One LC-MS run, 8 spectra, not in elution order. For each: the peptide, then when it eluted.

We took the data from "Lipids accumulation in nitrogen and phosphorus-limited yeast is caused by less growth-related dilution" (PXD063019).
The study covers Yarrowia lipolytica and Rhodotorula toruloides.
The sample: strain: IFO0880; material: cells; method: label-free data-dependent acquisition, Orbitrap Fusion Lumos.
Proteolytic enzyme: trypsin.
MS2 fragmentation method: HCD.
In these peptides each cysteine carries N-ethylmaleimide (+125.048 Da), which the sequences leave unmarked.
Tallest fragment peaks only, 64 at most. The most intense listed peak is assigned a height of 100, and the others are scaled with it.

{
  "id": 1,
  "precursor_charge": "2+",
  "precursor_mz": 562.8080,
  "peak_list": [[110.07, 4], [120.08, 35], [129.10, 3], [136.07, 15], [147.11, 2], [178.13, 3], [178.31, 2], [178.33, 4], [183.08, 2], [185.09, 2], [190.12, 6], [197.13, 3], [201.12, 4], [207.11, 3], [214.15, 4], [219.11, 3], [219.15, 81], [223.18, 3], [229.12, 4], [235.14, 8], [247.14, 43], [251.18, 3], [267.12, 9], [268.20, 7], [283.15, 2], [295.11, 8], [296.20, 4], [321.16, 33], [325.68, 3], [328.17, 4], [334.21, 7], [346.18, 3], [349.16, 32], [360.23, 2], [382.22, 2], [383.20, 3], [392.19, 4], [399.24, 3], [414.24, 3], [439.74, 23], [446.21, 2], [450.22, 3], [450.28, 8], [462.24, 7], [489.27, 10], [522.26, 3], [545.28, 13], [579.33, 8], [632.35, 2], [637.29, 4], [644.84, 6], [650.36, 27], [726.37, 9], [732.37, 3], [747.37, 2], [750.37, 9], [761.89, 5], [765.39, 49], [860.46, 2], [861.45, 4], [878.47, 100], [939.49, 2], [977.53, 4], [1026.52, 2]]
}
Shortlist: {"FVLDAEFRK": 0.99}
Fragment matches:
mz,ion
878.47,y7
219.15,a2
765.39,y6
247.14,b2
120.08,immonium F
650.36,y5
439.74,y7 2+
489.27,y8 2+
450.28,y3
579.33,y4
861.45,y7-NH3
977.53,y8
201.12,internal LD-CO
229.12,internal LD
325.68,y5 2+
129.10,y1-H2O
383.20,y6 2+
360.23,b3
860.46,y7-H2O
147.11,y1
747.37,y6-H2O
632.35,y5-H2O
Elution time: 52.7 minutes

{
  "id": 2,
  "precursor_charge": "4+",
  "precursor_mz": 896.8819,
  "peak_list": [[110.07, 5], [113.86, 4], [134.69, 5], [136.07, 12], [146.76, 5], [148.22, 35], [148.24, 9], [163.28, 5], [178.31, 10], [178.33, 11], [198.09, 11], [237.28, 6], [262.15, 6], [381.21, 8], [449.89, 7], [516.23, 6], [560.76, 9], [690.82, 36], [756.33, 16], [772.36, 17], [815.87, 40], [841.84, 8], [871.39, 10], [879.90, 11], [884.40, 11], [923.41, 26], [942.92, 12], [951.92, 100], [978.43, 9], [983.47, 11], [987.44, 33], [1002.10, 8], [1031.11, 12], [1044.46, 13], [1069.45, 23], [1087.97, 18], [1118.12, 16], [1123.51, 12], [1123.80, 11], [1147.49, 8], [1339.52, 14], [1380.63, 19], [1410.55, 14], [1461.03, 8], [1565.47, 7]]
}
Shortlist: {"GSAYDSAYHSGDGAASNAGSQSYPYHVQGHGNESR": 0.99}
Fragment matches:
mz,ion
951.92,y17 2+
815.87,y14 2+
690.82,y12 2+
987.44,y18 2+
923.41,y16 2+
1069.45,y31 3+
1380.63,y12
1087.97,y20 2+
772.36,y13 2+
756.33,y7
1339.52,b14
1410.55,b15
1044.46,y19 2+
1123.51,y21 2+
1031.11,y30 3+
136.07,immonium Y
942.92,y17-H2O 2+
1123.80,y32 3+
879.90,y15 2+
983.47,y9
884.40,y8
198.09,b3-H2O
871.39,y15-NH3 2+
560.76,y10 2+
978.43,y28 3+
1002.10,y29 3+
841.84,b18 2+
1147.49,y33 3+
262.15,y2
110.07,immonium H
Elution time: 32.2 minutes

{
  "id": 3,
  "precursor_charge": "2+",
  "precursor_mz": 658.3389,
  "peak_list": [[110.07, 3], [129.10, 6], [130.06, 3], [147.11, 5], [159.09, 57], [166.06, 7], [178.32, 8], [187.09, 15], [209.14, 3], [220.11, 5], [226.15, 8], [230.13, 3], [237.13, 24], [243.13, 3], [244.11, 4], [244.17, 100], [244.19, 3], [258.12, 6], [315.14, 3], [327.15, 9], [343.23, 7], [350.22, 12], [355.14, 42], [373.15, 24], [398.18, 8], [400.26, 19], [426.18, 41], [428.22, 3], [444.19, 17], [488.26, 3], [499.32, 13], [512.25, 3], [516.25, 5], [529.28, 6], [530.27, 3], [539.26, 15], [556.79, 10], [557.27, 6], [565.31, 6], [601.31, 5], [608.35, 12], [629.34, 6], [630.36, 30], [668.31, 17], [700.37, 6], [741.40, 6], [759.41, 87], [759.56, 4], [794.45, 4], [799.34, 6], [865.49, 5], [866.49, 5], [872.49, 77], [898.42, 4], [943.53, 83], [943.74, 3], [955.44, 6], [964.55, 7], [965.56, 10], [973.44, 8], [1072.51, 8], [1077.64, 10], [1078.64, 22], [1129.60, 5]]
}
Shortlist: {"EGWALEMVGVPK": 0.99}
Fragment matches:
mz,ion
244.17,y2
759.41,y7
943.53,y9
872.49,y8
159.09,immonium W
355.14,b3-H2O
426.18,b4-H2O
630.36,y6
373.15,b3
400.26,y4
444.19,b4
668.31,b6-H2O
539.26,b5-H2O
499.32,y5
556.79,y10-NH3 2+
973.44,b9
226.15,y2-H2O
1072.51,b10
343.23,y3
799.34,b7-H2O
129.10,y1-H2O
529.28,a5
955.44,b9-H2O
565.31,y10 2+
557.27,b5
258.12,internal WA
741.40,y7-H2O
1129.60,y10
147.11,y1
244.11,internal GW
243.13,internal LE
230.13,internal WA-CO
Elution time: 76.3 minutes

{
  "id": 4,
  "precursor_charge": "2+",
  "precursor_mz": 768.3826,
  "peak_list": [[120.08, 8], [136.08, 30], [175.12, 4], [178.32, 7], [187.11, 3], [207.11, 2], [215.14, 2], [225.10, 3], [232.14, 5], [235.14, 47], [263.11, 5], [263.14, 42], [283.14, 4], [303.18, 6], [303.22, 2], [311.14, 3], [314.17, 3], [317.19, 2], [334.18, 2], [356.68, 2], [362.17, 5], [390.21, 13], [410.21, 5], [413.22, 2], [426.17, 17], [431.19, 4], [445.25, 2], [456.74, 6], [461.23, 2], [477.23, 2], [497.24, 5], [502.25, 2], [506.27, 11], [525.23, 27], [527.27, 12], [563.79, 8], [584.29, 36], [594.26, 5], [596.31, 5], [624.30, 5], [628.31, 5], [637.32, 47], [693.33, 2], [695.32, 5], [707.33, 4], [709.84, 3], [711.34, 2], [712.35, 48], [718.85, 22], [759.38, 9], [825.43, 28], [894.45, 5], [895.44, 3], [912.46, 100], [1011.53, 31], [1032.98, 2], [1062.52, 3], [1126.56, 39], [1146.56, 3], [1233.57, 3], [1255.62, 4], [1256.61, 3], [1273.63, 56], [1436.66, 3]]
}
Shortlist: {"VYFDVSIQGHSAGR": 0.99}
Fragment matches:
mz,ion
912.46,y9
1273.63,y12
712.35,y7
637.32,y12 2+
235.14,a2
263.14,b2
1126.56,y11
584.29,y6
1011.53,y10
136.08,immonium Y
825.43,y8
525.23,b4
718.85,y13 2+
426.17,internal YFD
390.21,y4
527.27,y5
506.27,y10 2+
759.38,parent-H2O 2+
120.08,immonium F
563.79,y11 2+
303.18,y3
456.74,y9 2+
362.17,internal FDV
596.31,a5
695.32,y7-NH3
624.30,b5
628.31,y12-H2O 2+
232.14,y2
497.24,a4
894.45,y9-H2O
410.21,b3
283.14,internal YF-CO
1255.62,y12-H2O
175.12,y1
311.14,internal YF
187.11,internal VS
1256.61,y12-NH3
895.44,y9-NH3
1146.56,b10
225.10,internal HS
711.34,b6
413.22,y8 2+
693.33,b6-H2O
356.68,y7 2+
Elution time: 51.0 minutes

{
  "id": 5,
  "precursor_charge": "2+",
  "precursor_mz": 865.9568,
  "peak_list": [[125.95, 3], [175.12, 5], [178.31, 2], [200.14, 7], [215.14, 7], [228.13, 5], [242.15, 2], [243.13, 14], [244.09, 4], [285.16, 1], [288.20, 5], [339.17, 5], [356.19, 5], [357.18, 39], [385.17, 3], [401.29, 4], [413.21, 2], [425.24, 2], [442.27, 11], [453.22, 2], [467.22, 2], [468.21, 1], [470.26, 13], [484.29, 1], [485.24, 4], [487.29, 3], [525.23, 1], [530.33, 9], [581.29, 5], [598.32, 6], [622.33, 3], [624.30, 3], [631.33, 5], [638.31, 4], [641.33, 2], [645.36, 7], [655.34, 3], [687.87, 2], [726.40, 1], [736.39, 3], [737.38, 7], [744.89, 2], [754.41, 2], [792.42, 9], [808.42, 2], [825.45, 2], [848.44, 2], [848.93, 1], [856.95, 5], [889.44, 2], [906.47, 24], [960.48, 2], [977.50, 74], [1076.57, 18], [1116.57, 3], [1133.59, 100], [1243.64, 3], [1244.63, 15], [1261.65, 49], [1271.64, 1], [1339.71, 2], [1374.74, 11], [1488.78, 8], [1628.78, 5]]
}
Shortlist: {"IENLQGVANFDEILR": 0.99}
Fragment matches:
mz,ion
1133.59,y10
977.50,y8
1261.65,y11
357.18,b3
906.47,y7
1076.57,y9
1244.63,y11-NH3
243.13,b2
470.26,b4
442.27,a4
1374.74,y12
792.42,y6
530.33,y4
1488.78,y13
200.14,internal NL-CO
737.38,b7-NH3
215.14,a2
645.36,y5
598.32,b5
581.29,b5-NH3
228.13,internal NL
175.12,y1
288.20,y2
339.17,b3-H2O
631.33,y11 2+
356.19,internal NLQ
856.95,parent-H2O 2+
485.24,internal ENLQ
401.29,y3
638.31,b6-NH3
244.09,internal EN
622.33,y11-H2O 2+
1116.57,y10-NH3
655.34,b6
1243.64,y11-H2O
242.15,internal LQ
808.42,b8-NH3
754.41,b7
413.21,internal NLQG
687.87,y12 2+
960.48,y8-NH3
889.44,y7-NH3
744.89,y13 2+
825.45,b8
285.16,internal QGV
Elution time: 81.7 minutes

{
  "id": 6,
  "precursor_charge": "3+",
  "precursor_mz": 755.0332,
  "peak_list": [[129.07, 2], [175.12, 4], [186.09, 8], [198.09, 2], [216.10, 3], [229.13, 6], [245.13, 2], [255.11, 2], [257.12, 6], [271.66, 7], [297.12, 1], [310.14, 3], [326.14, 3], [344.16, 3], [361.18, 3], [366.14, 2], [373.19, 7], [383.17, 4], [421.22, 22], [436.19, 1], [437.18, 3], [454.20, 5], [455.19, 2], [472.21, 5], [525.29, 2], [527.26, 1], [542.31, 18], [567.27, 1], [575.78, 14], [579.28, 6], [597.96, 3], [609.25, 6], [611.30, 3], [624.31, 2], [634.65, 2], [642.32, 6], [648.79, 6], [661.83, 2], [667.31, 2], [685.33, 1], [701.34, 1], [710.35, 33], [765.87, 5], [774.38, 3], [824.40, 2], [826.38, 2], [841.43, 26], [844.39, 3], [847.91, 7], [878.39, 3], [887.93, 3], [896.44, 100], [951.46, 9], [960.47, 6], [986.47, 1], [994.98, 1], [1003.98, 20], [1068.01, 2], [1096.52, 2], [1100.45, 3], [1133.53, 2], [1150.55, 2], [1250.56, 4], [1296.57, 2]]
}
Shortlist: {"AGGASQPFQPTAPPDPSDPNRR": 0.99}
Fragment matches:
mz,ion
896.44,y16 2+
710.35,y13 2+
841.43,y7
421.22,y7 2+
1003.98,y18 2+
542.31,y4
575.78,y10 2+
951.46,y17-H2O 2+
186.09,b3
847.91,y15 2+
271.66,y4 2+
373.19,internal QPF
229.13,a4
609.25,internal PPDPSD
642.32,internal PFQPTA
960.47,y17 2+
579.28,internal PTAPPD
257.12,b4
454.20,b6-H2O
765.87,y14-NH3 2+
472.21,b6
175.12,y1
887.93,y16-NH3 2+
326.14,b5-H2O
310.14,internal PPD
774.38,y14 2+
344.16,b5
216.10,internal SQ
611.30,y11 2+
844.39,b9
525.29,y4-NH3
1133.53,y10-NH3
824.40,y7-NH3
245.13,internal PF
1068.01,y20 2+
1150.55,y10
667.31,internal PSDPNR
1096.52,y21 2+
455.19,b6-NH3
661.83,y12 2+
129.07,b2
198.09,internal SQ-H2O
826.38,b9-H2O
567.27,y10-NH3 2+
527.26,y9 2+
994.98,y18-H2O 2+
701.34,y13-H2O 2+
Elution time: 40.3 minutes

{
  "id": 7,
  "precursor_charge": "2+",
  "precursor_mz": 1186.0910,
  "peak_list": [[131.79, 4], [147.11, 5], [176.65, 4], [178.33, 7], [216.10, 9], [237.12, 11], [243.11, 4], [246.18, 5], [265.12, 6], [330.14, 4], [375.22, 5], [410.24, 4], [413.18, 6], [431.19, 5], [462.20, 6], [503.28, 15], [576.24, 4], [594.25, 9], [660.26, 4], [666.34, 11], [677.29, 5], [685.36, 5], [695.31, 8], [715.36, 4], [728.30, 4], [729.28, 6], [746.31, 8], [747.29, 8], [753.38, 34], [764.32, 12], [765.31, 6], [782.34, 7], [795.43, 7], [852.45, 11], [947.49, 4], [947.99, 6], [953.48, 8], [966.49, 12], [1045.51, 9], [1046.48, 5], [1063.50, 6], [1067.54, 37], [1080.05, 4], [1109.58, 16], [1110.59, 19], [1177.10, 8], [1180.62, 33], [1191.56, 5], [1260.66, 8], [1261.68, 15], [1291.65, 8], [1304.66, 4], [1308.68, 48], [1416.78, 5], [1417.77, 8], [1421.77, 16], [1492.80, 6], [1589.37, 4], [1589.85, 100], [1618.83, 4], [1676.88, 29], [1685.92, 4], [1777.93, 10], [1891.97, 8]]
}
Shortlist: {"TYSQNTSPAIQITNVSYGAEVK": 0.99}
Fragment matches:
mz,ion
1589.85,y15
1308.68,y12
1067.54,y10
753.38,y7
1180.62,y11
1676.88,y16
1421.77,y13
503.28,y5
764.32,b7-H2O
966.49,y9
852.45,y8
666.34,y6
237.12,a2
1777.93,y17
594.25,b5
216.10,internal SQ
695.31,b6
1891.97,y18
1177.10,parent-H2O 2+
1291.65,y12-NH3
795.43,y15 2+
1492.80,y14
765.31,b7-NH3
265.12,b2
462.20,b4-H2O
1063.50,b10
246.18,y2
677.29,b6-H2O
431.19,internal SQNT
1046.48,b10-NH3
375.22,y3
147.11,y1
1191.56,b11
243.11,internal QN
330.14,internal SQN
1304.66,b12
576.24,b5-H2O
410.24,internal PAIQ
Elution time: 61.5 minutes

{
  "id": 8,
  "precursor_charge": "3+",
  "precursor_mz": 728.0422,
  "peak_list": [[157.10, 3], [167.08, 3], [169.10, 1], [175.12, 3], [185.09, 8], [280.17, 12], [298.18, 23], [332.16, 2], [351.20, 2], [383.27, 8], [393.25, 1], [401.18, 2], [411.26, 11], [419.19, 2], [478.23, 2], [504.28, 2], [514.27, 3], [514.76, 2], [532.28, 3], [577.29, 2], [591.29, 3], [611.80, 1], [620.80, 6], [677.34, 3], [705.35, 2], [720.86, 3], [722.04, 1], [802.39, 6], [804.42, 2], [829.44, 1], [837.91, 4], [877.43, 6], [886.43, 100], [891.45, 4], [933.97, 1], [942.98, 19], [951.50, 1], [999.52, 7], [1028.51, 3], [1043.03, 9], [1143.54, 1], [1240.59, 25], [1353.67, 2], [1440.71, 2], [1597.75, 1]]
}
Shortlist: {"PSILPAYSLPDHSVQVSTDR": 0.99}
Fragment matches:
mz,ion
886.43,y16 2+
1240.59,y11
298.18,b3
942.98,y17 2+
280.17,b3-H2O
411.26,b4
1043.03,y19 2+
185.09,b2
383.27,a4
999.52,y18 2+
620.80,y11 2+
802.39,y14 2+
877.43,y16-H2O 2+
837.91,y15 2+
891.45,y8
1028.51,y9
720.86,y13 2+
532.28,internal PAYSL
167.08,b2-H2O
677.34,y12 2+
175.12,y1
157.10,a2
419.19,internal PAYS
1440.71,y13
705.35,y6
332.16,internal PAY
478.23,y4
804.42,y7
514.76,y9 2+
577.29,y5
1353.67,y12
722.04,parent-H2O 3+
169.10,internal PA
393.25,b4-H2O
933.97,y17-H2O 2+
611.80,y11-H2O 2+
1143.54,y10
829.44,b8
Elution time: 64.4 minutes